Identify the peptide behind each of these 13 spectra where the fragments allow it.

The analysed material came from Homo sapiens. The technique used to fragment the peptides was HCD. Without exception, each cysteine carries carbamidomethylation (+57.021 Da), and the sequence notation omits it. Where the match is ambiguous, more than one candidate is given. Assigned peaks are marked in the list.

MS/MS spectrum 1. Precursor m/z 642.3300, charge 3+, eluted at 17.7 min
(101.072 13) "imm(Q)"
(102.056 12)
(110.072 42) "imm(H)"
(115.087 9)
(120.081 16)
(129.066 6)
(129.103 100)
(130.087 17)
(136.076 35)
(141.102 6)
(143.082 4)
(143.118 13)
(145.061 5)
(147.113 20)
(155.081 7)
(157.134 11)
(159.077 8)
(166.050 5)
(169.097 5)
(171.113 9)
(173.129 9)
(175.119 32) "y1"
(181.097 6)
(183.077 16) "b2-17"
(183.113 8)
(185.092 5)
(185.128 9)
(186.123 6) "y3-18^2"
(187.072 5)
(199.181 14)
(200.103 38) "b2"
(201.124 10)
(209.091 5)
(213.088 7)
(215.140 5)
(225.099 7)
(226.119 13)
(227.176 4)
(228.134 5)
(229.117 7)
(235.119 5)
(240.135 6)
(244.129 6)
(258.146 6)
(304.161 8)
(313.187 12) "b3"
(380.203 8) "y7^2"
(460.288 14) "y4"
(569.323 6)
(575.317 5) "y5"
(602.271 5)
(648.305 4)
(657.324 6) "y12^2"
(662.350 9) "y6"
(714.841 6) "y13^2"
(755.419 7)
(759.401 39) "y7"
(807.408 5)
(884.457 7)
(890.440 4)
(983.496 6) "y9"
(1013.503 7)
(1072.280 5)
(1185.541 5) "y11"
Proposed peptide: AQLALDKSDSHPSDALTR
Reliability: 99%
Bond coverage: 11 of 17

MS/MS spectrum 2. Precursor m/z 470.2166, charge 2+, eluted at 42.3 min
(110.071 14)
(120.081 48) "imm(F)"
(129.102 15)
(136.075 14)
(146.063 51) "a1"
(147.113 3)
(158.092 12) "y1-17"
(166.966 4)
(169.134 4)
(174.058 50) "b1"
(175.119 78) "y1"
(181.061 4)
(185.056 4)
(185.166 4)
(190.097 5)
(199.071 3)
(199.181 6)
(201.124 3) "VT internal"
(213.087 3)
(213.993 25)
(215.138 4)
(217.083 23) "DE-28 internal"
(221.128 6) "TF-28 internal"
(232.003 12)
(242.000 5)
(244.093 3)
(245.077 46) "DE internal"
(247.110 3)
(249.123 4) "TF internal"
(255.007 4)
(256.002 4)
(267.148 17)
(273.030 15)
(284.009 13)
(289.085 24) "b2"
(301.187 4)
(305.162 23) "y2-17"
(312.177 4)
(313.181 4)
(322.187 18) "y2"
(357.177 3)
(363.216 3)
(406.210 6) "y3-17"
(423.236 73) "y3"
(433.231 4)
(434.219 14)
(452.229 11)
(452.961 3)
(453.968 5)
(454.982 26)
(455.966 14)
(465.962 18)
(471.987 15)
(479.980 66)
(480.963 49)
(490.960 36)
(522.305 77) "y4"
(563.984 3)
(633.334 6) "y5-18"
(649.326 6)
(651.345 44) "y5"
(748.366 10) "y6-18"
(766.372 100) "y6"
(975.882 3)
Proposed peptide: [Acetyl]-MDEVTFR
Reliability: 99%
Bond coverage: 6 of 6

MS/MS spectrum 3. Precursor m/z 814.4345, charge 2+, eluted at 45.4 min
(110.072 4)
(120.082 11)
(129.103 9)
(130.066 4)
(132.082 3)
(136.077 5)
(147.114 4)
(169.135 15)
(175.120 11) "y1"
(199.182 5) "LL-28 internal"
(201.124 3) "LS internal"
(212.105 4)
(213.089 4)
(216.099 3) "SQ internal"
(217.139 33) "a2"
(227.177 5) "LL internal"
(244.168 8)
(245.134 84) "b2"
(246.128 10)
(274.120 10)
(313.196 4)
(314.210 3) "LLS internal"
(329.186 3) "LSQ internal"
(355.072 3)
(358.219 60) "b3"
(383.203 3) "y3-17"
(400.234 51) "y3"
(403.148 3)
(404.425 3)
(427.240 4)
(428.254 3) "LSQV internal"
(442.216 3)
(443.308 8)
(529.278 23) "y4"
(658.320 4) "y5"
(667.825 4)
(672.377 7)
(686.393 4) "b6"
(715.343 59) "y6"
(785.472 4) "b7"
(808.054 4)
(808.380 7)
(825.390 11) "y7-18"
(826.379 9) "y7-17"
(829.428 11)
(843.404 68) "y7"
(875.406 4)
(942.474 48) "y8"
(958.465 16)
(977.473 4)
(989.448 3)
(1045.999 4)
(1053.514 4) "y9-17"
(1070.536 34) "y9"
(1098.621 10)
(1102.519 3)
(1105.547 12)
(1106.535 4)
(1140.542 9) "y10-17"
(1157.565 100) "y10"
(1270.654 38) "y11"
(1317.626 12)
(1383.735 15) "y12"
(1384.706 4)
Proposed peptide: LMLLSQVQGEEPQR
Reliability: 99%
Bond coverage: 11 of 13

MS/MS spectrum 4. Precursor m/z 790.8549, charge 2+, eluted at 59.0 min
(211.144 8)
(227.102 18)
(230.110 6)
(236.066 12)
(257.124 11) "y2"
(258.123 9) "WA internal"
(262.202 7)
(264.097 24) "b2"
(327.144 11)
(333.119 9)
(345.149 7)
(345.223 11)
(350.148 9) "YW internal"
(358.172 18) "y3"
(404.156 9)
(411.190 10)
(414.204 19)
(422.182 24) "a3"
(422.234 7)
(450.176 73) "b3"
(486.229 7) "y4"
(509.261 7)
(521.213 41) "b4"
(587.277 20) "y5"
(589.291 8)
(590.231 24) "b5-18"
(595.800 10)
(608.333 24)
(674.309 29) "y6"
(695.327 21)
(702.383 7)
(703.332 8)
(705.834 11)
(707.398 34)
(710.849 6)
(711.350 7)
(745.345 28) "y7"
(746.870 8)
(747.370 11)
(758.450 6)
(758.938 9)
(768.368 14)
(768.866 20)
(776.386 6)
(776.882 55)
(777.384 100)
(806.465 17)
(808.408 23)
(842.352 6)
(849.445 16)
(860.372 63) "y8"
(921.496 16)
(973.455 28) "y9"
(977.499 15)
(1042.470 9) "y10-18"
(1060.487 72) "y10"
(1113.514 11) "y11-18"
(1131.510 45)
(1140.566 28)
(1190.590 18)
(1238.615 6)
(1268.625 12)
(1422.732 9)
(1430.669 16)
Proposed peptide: [Carbamyl]-GYWASLDASTQTTH
Reliability: 99%
Bond coverage: 11 of 13

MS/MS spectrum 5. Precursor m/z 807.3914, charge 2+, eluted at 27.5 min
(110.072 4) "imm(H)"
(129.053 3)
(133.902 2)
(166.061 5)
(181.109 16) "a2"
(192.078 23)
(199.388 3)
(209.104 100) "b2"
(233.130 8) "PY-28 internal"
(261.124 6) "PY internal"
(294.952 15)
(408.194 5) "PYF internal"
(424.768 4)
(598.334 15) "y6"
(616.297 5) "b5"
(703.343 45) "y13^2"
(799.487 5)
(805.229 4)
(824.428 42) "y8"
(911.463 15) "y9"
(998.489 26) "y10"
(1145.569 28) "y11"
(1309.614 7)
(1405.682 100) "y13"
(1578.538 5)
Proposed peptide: AHPYFSSPEPSPAAR
Reliability: 90%
Bond coverage: 6 of 14

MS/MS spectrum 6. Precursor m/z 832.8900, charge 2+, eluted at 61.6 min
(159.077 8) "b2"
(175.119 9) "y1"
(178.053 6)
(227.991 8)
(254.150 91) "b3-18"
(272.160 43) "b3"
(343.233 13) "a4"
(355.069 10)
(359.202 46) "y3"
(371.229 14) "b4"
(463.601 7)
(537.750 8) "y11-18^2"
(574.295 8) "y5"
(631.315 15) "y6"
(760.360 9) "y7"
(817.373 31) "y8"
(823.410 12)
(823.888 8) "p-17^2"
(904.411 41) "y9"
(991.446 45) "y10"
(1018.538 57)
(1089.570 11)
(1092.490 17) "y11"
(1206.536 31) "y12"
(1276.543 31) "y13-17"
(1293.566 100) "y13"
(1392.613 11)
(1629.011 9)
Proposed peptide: ASLVSNTSSGEGSQPSR at M+1
Reliability: 90%
Bond coverage: 13 of 16

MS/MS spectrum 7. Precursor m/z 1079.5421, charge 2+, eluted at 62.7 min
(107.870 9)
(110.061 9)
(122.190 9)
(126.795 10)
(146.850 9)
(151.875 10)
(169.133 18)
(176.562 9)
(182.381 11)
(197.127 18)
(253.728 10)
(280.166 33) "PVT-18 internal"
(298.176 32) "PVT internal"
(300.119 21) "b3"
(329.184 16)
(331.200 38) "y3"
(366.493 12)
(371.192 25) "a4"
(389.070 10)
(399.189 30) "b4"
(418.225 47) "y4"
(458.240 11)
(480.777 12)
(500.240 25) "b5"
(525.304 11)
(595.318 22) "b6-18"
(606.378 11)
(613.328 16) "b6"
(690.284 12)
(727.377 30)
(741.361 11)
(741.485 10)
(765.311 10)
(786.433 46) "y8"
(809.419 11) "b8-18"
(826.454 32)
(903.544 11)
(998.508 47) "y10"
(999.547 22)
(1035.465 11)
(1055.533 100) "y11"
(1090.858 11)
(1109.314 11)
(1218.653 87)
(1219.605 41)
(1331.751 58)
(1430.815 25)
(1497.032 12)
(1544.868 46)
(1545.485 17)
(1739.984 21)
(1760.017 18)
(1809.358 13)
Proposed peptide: SDPVTLN[Deamidated]VLYGPDGPTISPSK
Reliability: 80%
Next best: SDPVTLNVLYGPDGPTISPSK at M+1 (10%)

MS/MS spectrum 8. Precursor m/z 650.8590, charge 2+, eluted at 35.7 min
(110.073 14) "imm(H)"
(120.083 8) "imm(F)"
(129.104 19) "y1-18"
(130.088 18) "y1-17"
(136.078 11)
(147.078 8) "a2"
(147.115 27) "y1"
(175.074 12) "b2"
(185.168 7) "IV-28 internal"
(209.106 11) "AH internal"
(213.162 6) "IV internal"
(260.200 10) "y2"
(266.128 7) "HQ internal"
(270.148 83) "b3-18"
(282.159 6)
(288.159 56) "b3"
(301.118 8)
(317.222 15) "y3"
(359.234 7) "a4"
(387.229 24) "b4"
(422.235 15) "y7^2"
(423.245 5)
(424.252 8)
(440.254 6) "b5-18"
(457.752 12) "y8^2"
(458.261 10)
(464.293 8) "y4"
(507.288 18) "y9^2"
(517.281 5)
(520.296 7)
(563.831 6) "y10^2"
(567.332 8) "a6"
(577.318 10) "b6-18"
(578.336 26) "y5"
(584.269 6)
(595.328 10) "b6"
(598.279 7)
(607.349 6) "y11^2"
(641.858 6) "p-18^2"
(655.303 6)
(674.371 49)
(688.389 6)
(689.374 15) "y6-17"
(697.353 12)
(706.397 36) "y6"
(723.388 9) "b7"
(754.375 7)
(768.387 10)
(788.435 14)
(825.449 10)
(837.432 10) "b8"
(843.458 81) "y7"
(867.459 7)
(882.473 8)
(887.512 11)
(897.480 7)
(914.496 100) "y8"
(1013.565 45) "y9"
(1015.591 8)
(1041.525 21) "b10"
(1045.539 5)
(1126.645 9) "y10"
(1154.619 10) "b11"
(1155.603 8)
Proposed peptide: SSIVAHQNFGLK
Reliability: 99%
Bond coverage: 11 of 11

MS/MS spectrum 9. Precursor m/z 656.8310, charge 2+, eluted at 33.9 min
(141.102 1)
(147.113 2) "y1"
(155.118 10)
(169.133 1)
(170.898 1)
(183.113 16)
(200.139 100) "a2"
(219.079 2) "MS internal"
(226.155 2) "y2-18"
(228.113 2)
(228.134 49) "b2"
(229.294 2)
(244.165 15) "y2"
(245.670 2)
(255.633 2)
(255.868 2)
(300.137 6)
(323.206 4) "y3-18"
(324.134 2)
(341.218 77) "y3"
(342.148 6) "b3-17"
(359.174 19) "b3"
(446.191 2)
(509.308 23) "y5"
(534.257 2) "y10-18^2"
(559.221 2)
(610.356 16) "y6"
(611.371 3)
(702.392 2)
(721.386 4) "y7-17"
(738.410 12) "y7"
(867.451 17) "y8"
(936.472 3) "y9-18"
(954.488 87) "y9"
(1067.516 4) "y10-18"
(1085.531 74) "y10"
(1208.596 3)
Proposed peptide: NLMSEQTPAPPK
Reliability: 99%
Bond coverage: 9 of 11

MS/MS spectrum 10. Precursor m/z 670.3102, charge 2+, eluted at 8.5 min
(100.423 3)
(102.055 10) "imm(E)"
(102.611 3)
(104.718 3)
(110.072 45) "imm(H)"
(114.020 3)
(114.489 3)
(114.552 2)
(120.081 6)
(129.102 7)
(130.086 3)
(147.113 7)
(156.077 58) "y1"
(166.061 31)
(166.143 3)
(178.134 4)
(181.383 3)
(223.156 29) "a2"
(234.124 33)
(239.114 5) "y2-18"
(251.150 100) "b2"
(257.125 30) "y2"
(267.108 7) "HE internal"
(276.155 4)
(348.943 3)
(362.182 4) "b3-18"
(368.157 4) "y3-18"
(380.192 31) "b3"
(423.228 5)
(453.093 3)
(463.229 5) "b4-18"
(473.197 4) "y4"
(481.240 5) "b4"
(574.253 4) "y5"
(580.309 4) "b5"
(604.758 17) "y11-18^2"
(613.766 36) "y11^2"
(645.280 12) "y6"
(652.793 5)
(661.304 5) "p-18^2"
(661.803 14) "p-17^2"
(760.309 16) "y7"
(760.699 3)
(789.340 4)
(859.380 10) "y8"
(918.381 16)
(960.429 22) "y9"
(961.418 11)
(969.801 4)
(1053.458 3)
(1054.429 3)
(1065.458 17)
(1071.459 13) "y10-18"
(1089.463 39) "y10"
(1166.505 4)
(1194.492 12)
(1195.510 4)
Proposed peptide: LHETVDATSETH
Reliability: 99%
Bond coverage: 10 of 11

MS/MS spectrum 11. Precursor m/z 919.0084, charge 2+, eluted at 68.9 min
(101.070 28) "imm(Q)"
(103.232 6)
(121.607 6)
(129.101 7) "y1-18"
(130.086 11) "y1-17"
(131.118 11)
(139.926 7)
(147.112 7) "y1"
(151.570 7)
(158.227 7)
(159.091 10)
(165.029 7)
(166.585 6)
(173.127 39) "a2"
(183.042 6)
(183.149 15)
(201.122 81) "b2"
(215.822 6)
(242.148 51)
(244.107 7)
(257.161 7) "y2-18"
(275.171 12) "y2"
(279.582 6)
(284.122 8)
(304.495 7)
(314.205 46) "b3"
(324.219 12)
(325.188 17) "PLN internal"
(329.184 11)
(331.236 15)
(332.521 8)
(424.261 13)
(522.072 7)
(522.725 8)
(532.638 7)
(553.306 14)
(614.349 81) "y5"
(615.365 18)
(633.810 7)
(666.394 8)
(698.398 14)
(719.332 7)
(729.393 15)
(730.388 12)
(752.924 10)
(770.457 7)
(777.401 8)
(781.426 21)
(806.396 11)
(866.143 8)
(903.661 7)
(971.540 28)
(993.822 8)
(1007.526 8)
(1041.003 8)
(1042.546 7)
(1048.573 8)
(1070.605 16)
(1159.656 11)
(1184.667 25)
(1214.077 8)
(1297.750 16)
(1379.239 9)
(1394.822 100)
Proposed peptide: SLLQPLNVEIDPEIQK at M+1
Reliability: 90%
Bond coverage: 5 of 15

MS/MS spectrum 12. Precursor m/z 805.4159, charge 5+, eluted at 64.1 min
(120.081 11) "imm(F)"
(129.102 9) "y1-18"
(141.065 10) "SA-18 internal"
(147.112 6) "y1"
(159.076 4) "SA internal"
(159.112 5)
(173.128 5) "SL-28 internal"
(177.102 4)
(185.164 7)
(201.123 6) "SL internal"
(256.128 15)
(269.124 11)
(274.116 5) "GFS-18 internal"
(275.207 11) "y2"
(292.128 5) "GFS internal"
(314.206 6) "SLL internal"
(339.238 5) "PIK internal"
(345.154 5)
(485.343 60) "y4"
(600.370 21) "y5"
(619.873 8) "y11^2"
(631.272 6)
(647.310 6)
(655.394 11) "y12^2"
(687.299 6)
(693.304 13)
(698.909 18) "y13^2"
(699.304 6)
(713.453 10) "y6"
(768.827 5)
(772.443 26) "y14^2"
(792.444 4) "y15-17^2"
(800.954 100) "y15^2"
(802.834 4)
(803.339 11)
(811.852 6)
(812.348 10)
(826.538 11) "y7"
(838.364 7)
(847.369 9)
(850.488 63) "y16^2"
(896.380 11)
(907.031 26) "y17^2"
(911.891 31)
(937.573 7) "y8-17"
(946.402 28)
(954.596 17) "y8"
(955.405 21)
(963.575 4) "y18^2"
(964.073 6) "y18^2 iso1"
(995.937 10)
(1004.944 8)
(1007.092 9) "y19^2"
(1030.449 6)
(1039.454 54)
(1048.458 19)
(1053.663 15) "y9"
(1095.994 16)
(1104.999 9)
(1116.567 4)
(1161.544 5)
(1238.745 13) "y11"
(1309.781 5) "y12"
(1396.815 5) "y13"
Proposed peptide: TQPTCHDFNHLTATAESVSLLVGFSAGQVQLIDPIKK
Reliability: 90%
Bond coverage: 17 of 36

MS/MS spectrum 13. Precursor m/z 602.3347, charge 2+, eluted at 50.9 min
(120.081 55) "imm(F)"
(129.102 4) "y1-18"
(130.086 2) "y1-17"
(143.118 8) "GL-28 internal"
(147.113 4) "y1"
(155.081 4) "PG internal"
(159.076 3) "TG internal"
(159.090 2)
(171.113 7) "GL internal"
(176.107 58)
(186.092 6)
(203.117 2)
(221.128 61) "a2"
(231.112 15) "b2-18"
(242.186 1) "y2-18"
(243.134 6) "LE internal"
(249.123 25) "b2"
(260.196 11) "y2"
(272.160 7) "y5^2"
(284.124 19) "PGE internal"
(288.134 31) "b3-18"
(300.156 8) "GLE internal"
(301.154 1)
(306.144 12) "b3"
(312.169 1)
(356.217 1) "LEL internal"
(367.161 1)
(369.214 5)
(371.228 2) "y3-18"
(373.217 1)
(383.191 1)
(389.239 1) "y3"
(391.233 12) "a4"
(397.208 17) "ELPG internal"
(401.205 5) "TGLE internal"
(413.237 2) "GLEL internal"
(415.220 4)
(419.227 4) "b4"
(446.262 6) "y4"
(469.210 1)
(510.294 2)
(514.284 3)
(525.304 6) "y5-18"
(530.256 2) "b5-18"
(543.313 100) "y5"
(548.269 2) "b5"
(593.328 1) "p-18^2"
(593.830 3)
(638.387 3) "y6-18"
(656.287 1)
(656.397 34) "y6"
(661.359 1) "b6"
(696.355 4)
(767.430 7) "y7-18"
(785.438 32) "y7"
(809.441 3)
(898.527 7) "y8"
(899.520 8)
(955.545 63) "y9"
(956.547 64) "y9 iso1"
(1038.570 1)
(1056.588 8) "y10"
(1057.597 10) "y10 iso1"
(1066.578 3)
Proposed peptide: FTGLELPGELK
Reliability: 99%
Bond coverage: 10 of 10